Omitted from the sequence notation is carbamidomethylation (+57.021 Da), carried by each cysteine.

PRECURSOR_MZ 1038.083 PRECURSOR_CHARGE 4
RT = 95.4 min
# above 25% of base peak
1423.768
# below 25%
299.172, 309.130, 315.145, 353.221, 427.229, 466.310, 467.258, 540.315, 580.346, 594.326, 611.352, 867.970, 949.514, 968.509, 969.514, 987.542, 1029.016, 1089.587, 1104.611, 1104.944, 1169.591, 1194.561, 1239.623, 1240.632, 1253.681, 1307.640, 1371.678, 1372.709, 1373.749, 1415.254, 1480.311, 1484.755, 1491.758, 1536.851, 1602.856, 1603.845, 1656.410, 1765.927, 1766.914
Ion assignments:
299.17 → internal ANL
353.22 → internal PAAL
427.23 → b4
540.32 → b5
594.33 → b6-NH3
611.35 → b6
867.97 → y15++
949.51 → y26+++
1089.59 → y19++
1104.61 → y31+++
1104.94 → y31+++ isotope
1253.68 → y22++
1415.25 → y26-NH3++
1423.77 → y26++
1480.31 → y27++
1536.85 → y28++
1656.41 → y31++
Candidates:
1. IQANLAINPAALLPTAASQISEVKPVLPELAFPSSEHRR	90%
Modified residues: none
Elemental formula: C186H306N52O55
Monoisotopic mass: 4148.2746 Da
Matched intensity: 55%
Bonds covered: 10 of 38

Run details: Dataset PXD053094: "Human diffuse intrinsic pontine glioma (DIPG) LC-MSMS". In terms of species, the sample is from Homo sapiens. Conditions of this sample: material: anti-Flag immunoprecipitate from whole-cell lysate; extract: Flag affinity pull-down, SDS-PAGE gel bands. Protease: trypsin. Run on Q Exactive HF, fragmented with HCD.